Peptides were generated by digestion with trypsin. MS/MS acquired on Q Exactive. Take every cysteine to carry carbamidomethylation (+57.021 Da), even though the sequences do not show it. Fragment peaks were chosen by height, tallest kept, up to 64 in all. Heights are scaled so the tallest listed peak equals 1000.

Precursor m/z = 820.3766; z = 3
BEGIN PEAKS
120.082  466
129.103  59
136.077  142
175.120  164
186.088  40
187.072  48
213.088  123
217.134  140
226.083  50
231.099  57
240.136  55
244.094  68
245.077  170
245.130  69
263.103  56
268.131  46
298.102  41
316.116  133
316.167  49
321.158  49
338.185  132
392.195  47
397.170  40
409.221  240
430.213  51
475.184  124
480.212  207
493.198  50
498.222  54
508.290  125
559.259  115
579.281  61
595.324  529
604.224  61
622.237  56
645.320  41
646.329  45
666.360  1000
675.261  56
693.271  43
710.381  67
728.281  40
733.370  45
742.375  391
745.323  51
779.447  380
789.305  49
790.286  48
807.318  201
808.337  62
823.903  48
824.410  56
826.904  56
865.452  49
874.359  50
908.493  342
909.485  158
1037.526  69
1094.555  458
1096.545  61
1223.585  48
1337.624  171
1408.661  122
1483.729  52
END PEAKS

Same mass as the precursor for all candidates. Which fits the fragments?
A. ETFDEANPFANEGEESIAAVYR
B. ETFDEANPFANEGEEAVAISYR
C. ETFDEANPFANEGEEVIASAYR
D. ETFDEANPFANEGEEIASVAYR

(D)

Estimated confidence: 99%
Peak labels: immonium F at 120.082, immonium Y at 136.077, y1 at 175.120, internal AN at 186.088, internal EG at 187.072, b2-H2O at 213.088, internal PF-CO at 217.134, internal NE-H2O at 226.083, b2 at 231.099, internal NE at 244.094, internal DE at 245.077, internal PF at 245.130, internal FD at 263.103, internal DEA-H2O at 298.102, internal DEA at 316.116, internal PFA at 316.167, y2-NH3 at 321.158, y2 at 338.185, y3-NH3 at 392.195, y3 at 409.221, internal ANPF at 430.213, b4-H2O at 475.184, b4 at 493.198, y4 at 508.290, y5 at 595.324, b5-H2O at 604.224, b5 at 622.237, y6 at 666.360, b6-H2O at 675.261, b6 at 693.271, y7 at 779.447, b7-H2O at 789.305, b7-NH3 at 790.286, b7 at 807.318, y15(2+) at 826.904, y8 at 908.493, y9 at 1037.526, y10 at 1094.555, y11 at 1223.585, y12 at 1337.624, y13 at 1408.661